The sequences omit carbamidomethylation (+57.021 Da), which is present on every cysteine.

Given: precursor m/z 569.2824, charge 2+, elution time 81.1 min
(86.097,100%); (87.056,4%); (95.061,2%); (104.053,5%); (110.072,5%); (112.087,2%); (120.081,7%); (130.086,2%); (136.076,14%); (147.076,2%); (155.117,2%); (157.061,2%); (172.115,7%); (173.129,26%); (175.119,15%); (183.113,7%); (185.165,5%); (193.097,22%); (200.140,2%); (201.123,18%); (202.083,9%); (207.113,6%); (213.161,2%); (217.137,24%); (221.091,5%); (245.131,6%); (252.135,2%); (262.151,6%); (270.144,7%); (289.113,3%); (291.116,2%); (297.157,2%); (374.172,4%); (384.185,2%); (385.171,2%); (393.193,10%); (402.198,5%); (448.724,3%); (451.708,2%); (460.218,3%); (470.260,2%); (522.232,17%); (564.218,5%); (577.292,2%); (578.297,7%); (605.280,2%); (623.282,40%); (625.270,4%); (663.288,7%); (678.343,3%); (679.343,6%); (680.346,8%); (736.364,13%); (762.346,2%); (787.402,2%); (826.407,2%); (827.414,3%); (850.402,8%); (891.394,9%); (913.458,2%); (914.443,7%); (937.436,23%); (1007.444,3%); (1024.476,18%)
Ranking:
#1 ISSNLTEMSR	99%
Modified residues: none
Bonds covered: 9 of 9
Taxon: Homo sapiens
Order not shown by the fragments: none
Matched peaks: {"86.10": "imm L/I", "623.28": "y5+", "173.13": "a2+", "937.44": "y8+", "201.12": "b2+", "1024.48": "y9+", "522.23": "y4+", "175.12": "y1+", "736.36": "y6+", "393.19": "y3+", "202.08": "SN internal", "850.40": "y7+", "183.11": "b2-H2O+", "270.14": "b3-H2O+", "262.15": "y2+", "402.20": "b4+", "104.05": "imm M", "87.06": "imm N", "289.11": "SSN internal", "460.22": "y8-H2O++", "1007.44": "y9-NH3+", "384.19": "b4-H2O+", "385.17": "b4-NH3+", "112.09": "imm R-NH3"}

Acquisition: The sample material stems from Homo sapiens. Conditions of this sample: material: peripheral blood mononuclear cell nuclear extract; treatment: none (nuclear proteome); extract: nuclear extract, FASP digest; method: label-free, SAX fractionation; fraction: SAX pH 11. Method used for fragmentation: HCD.